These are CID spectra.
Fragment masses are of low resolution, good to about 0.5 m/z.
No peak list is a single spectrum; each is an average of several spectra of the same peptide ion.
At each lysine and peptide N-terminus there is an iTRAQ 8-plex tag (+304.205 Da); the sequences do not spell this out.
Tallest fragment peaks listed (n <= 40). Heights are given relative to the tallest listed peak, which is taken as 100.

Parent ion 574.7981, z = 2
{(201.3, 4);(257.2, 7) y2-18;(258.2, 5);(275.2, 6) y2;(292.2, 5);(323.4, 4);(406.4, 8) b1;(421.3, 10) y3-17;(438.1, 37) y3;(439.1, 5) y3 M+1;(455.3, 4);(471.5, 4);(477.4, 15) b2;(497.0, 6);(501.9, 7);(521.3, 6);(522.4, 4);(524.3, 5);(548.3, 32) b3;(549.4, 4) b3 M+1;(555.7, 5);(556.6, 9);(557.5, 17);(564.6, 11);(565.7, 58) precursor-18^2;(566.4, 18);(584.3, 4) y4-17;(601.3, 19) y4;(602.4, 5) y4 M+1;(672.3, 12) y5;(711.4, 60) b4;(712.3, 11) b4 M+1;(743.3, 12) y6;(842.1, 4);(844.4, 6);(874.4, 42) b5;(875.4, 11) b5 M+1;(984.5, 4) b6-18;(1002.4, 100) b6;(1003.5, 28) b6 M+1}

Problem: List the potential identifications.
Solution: TAAYYQQ
Conf.: 99%

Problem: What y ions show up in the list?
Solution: y2, y3, y4, y5 and y6.